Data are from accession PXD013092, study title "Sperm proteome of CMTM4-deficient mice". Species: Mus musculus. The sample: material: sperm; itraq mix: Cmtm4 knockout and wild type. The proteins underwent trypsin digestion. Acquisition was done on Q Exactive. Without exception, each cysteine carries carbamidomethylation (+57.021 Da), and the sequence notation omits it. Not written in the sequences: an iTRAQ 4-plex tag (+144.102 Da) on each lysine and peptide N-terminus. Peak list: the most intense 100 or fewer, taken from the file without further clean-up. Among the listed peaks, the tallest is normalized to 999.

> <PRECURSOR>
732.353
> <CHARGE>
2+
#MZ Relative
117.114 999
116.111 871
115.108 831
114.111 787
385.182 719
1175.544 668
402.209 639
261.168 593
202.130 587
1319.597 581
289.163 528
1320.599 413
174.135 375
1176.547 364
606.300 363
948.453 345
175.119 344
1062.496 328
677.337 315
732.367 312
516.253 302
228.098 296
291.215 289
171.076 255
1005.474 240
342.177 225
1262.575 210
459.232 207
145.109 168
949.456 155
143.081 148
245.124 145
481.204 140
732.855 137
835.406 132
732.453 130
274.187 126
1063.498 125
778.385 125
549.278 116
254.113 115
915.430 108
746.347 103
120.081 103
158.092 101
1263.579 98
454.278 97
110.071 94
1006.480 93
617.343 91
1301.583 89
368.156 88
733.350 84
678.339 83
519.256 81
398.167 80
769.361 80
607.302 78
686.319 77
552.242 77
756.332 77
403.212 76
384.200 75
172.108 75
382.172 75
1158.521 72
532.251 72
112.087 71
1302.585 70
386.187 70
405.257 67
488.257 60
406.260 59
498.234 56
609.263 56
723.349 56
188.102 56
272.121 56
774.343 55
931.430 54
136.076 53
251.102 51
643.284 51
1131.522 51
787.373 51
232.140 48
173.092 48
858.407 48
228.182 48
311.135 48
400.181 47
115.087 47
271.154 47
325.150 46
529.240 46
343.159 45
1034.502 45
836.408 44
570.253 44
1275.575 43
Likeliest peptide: GSP(+15.99)GGP(+15.99)GTAGFP(+15.99)GGR 0.75
Explained peaks:
175.119	y1 +R
232.140	y2 +G
549.278	y5 +FP(+15.99)G
606.300	y6 +G
677.337	y7 +A
778.385	y8 +T
835.406	y9 +G
948.453	y10 +P(+15.99)
1005.474	y11 +G
1262.575	y14 +SP(+15.99)G
202.130	b1 +G
289.163	b2 +S
402.209	b3 +P(+15.99)
459.232	b4 +G
516.253	b5 +G
686.319	b7 +P(+15.99)G
787.373	b8 +T
858.407	b9 +A
915.430	b10 +G
1062.496	b11 +F
1175.544	b12 +P(+15.99)
158.092	y1-NH3
385.182	y4-NH3
532.251	y5-NH3
931.430	y10-NH3
1158.521	y13-NH3
271.154	b2-H2O
384.200	b3-H2O
769.361	b8-H2O
174.135	a1
261.168	a2
488.257	a5
1034.502	a11
723.349	p-H2O++
143.081	int P(+15.99)G-CO
171.076	int P(+15.99)G
173.092	int TA
228.098	int P(+15.99)GG
343.159	int P(+15.99)GTA
398.167	int P(+15.99)GGP(+15.99)G
400.181	int P(+15.99)GTAG
112.087	immonium R-NH3
120.081	immonium F
145.109	intact tag
114.111	reporter ion
115.108	reporter ion
116.111	reporter ion
117.114	reporter ion
386.187	y4-NH3 M+1
403.212	b3 M+1
607.302	y6 M+1
678.339	y7 M+1
836.408	y9 M+1
949.456	y10 M+1
1006.480	y11 M+1
1063.498	b11 M+1
1176.547	b12 M+1
1263.579	y14 M+1